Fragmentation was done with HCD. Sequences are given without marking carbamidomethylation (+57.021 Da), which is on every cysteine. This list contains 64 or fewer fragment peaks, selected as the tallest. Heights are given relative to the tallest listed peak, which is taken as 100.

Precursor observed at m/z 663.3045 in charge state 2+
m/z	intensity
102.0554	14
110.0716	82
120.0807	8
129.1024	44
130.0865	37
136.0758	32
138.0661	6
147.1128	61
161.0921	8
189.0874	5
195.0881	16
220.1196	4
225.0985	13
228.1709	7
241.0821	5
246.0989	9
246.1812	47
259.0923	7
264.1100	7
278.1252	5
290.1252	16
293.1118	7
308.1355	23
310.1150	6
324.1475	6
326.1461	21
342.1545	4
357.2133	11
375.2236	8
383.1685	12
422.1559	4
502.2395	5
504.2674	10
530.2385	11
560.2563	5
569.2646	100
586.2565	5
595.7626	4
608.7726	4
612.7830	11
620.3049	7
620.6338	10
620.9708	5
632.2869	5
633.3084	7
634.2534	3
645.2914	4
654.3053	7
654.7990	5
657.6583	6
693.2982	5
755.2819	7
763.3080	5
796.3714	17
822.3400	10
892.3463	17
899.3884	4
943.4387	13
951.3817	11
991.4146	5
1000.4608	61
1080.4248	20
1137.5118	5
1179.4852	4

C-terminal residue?
That is lysine (K).

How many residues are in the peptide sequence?
11 residues.

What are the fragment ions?
147.1128,y1 +K
246.1812,y2 +V
375.2236,y3 +E
504.2674,y4 +E
633.3084,y5 +E
796.3714,y6 +Y
943.4387,y7 +F
1000.4608,y8 +G
1137.5118,y9 +H
569.2646,y9^2
612.7830,y10^2 +S
189.0874,b2 +TS
326.1461,b3 +H
383.1685,b4 +G
530.2385,b5 +F
693.2982,b6 +Y
822.3400,b7 +E
951.3817,b8 +E
1080.4248,b9 +E
1179.4852,b10 +V
129.1024,y1-H2O
130.0865,y1-NH3
228.1709,y2-H2O
357.2133,y3-H2O
560.2563,y9-H2O^2
308.1355,b3-H2O
161.0921,a2
502.2395,a5
195.0881,int. HG
225.0985,int. SH
241.0821,int. EE-H2O
259.0923,int. EE
293.1118,int. YE
342.1545,int. HGF
422.1559,int. YEE
102.0554,imm E
110.0716,imm H
120.0807,imm F
136.0758,imm Y

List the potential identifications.
1) TSHGFYEEEVK (confidence 99%)

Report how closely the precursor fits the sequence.
theoretical_mz=663.3040; error=+0.7 ppm.